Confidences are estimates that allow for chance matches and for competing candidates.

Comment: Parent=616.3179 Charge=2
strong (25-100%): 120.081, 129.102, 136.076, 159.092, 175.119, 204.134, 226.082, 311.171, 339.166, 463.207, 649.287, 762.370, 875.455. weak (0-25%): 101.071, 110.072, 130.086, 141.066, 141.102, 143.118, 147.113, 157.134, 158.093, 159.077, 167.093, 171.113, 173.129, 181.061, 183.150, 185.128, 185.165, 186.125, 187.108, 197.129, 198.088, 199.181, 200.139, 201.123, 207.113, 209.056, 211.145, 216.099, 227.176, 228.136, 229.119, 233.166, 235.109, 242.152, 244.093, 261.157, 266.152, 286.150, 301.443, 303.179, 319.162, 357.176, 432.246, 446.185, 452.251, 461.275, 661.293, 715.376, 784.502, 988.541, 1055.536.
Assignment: E(cam)GLLLWC(cam)QR
Match confidence: tentative
Alternative assignments: (cam)-EGLLLWC(cam)QR - doubtful
Measured neutral mass: 1230.621 Da
Labelled peaks under the best match: [(101.071, "immonium Q"), (143.118, "GL-CO internal"), (158.093, "y1-NH3"), (159.077, "a1"), (159.092, "immonium W"), (171.113, "GL internal"), (175.119, "y1"), (199.181, "LL-CO internal"), (216.099, "a2"), (226.082, "b2-H2O"), (227.176, "LL internal"), (244.093, "b2"), (286.150, "y2-NH3"), (303.179, "y2"), (339.166, "b3-H2O"), (357.176, "b3"), (446.185, "y3-NH3"), (452.251, "b4-H2O"), (463.207, "y3"), (649.287, "y4"), (762.370, "y5"), (875.455, "y6"), (988.541, "y7")]

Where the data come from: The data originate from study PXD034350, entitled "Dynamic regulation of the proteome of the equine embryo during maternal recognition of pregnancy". The analysed material came from Equus caballus. The study examines how the proteome and transcriptome of the equine embryo change during maternal recognition of pregnancy. Embryos were collected by uterine flushing from mares on days 10 to 13 after ovulation, and proteins were compared mainly between small (≤5 mm) and large (≥7 mm) embryos. Experimental condition: material: embryo (conceptus). Protein digestion was performed with trypsin. Data were collected with HCD fragmentation on Q Exactive HF.